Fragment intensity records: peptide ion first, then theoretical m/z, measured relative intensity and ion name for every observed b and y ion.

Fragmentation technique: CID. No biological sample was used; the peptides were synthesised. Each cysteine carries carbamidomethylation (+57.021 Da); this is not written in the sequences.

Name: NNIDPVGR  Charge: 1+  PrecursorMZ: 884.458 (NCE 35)
mz:428.262 int:9999 y4
mz:656.373 int:200 y6
mz:653.325 int:100 b6
mz:770.416 int:100 y7

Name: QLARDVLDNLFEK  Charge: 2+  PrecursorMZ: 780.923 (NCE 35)
mz:911.495 int:9999 b8
mz:650.351 int:9594 y5
mz:1285.690 int:3513 b11
mz:1138.621 int:3379 b10
mz:1414.733 int:2433 b12
mz:423.224 int:2027 y3
mz:513.272 int:1892 b9²⁺
mz:765.378 int:1756 y6
mz:716.893 int:1487 y12²⁺
mz:569.814 int:1351 b10²⁺
mz:977.530 int:1351 y8
mz:1025.537 int:1351 b9
mz:584.315 int:1216 b5
mz:796.468 int:1216 b7
mz:276.155 int:946 y2
mz:536.308 int:946 y4
mz:683.383 int:946 b6
mz:878.462 int:946 y7
mz:1092.557 int:946 y9
mz:707.870 int:810 b12²⁺
mz:660.351 int:540 y11²⁺
mz:1432.779 int:540 y12
mz:469.288 int:405 b4
mz:624.833 int:405 y10²⁺
mz:643.349 int:405 b11²⁺
mz:546.782 int:270 y9²⁺
mz:1319.695 int:270 y11

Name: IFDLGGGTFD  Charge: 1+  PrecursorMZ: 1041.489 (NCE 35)
mz:908.451 int:9999 b9
mz:761.383 int:6855 b8
mz:553.225 int:3713 y6
mz:781.336 int:2715 y8
mz:666.309 int:1999 y7
mz:660.335 int:1571 b7
mz:546.292 int:1428 b5
mz:928.405 int:1000 y9
mz:376.187 int:714 b3
mz:496.204 int:714 y5
mz:603.314 int:714 b6
mz:382.161 int:143 y3

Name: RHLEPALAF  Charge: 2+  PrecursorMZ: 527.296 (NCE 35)
mz:444.756 int:9999 b8²⁺
mz:409.238 int:3100 b7²⁺
mz:817.468 int:2099 b7
mz:518.297 int:1999 y5
mz:536.294 int:1300 b4
mz:237.123 int:900 y2
mz:704.384 int:700 b6
mz:888.505 int:700 b8
mz:166.086 int:500 y1
mz:352.696 int:500 b6²⁺
mz:407.251 int:300 b3
mz:647.340 int:200 y6
mz:294.167 int:100 b2

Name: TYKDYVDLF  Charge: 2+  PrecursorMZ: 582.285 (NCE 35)
mz:998.483 int:9999 b8
mz:499.745 int:8900 b8²⁺
mz:885.399 int:5097 b7
mz:770.372 int:4699 b6
mz:899.451 int:4499 y7
mz:771.356 int:1999 y6
mz:279.170 int:1899 y2
mz:394.197 int:1300 y3
mz:265.118 int:1100 b2
mz:443.203 int:1100 b7²⁺
mz:671.304 int:1000 b5
mz:393.213 int:900 b3
mz:166.086 int:800 y1
mz:493.266 int:800 y4
mz:508.240 int:500 b4
mz:450.229 int:400 y7²⁺
mz:656.329 int:200 y5

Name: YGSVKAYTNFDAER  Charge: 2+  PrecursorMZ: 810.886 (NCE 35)
mz:1086.485 int:9999 y9
mz:1015.448 int:7299 y8
mz:852.385 int:3200 y7
mz:1214.580 int:2700 y10
mz:607.794 int:1899 y10²⁺
mz:606.325 int:1600 b6
mz:375.199 int:1500 y3
mz:751.337 int:1400 y6
mz:1246.574 int:1300 b11
mz:769.388 int:1100 b7
mz:700.844 int:900 y12²⁺
mz:657.328 int:800 y11²⁺
mz:308.124 int:600 b3
mz:729.355 int:600 y13²⁺
mz:535.287 int:500 b5
mz:637.294 int:500 y5
mz:407.193 int:400 b4
mz:490.226 int:400 y4
mz:1446.654 int:400 b13
mz:870.436 int:300 b8
mz:723.830 int:200 b13²⁺
mz:984.479 int:200 b9
mz:1131.547 int:200 b10

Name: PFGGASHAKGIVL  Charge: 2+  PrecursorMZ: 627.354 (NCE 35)
mz:561.806 int:9999 b12²⁺
mz:512.272 int:2800 b11²⁺
mz:1023.537 int:1899 b11
mz:505.293 int:1200 y11²⁺
mz:1009.579 int:1000 y11
mz:853.432 int:900 b9
mz:578.827 int:700 y12²⁺
mz:725.337 int:700 b8
mz:231.170 int:600 y2
mz:600.408 int:600 y6
mz:654.299 int:600 b7
mz:427.219 int:500 b9²⁺
mz:476.782 int:500 y10²⁺
mz:529.371 int:500 y5
mz:824.499 int:500 y8
mz:245.128 int:400 b2
mz:737.467 int:400 y7
mz:430.208 int:300 b5
mz:455.730 int:300 b10²⁺
mz:952.557 int:300 y10
mz:302.150 int:200 b3
mz:517.241 int:200 b6
mz:895.536 int:200 y9
mz:910.453 int:200 b10
mz:327.653 int:100 b7²⁺
mz:363.172 int:100 b8²⁺

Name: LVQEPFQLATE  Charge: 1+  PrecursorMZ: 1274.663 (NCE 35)
mz:805.409 int:9999 y7
mz:955.525 int:9398 b8
mz:1026.562 int:7699 b9
mz:1127.609 int:5800 b10
mz:842.441 int:4699 b7
mz:1062.510 int:2700 y9
mz:934.452 int:1400 y8
mz:714.382 int:1200 b6
mz:470.261 int:500 b4
mz:708.356 int:400 y6
mz:561.288 int:200 y5

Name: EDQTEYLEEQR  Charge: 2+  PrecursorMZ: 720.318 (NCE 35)
mz:837.410 int:9999 y6
mz:561.263 int:6401 y4
mz:674.347 int:5800 y5
mz:432.220 int:3200 y3
mz:966.453 int:2700 y7
mz:1067.500 int:2099 y8
mz:603.226 int:1600 b5
mz:879.373 int:1500 b7
mz:598.283 int:1300 y9²⁺
mz:303.178 int:1200 y2
mz:1008.416 int:1200 b8
mz:766.289 int:1100 b6
mz:1137.458 int:600 b9
mz:474.183 int:400 b4
mz:1265.517 int:400 b10
mz:373.135 int:300 b3
mz:655.797 int:200 y10²⁺
mz:1195.559 int:200 y9

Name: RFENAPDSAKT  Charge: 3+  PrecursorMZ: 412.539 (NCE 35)
mz:309.658 int:9999 y6²⁺
mz:618.309 int:6498 y6
mz:547.262 int:1899 b4
mz:558.775 int:900 b10²⁺
mz:345.177 int:600 y7²⁺
mz:521.257 int:600 y5
mz:406.230 int:500 y4
mz:274.135 int:200 b4²⁺
mz:304.177 int:100 b2
mz:319.198 int:100 y3
mz:433.219 int:100 b3

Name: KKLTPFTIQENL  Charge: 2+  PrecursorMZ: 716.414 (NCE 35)
mz:650.867 int:9999 b11²⁺
mz:961.499 int:9403 y8
mz:929.582 int:7978 b8
mz:471.329 int:6786 b4
mz:1057.641 int:4523 b9
mz:652.366 int:4284 y11²⁺
mz:593.845 int:3691 b10²⁺
mz:1186.683 int:3571 b10
mz:816.498 int:2619 b7
mz:503.246 int:2380 y4
mz:1062.547 int:2024 y9
mz:616.330 int:1428 y5
mz:257.197 int:1190 b2
mz:370.281 int:1190 b3
mz:246.145 int:1071 y2
mz:1303.726 int:1071 y11
mz:465.295 int:833 b8²⁺
mz:375.187 int:595 y3
mz:568.382 int:476 b5
mz:529.324 int:357 b9²⁺
mz:864.446 int:238 y7
mz:1175.631 int:238 y10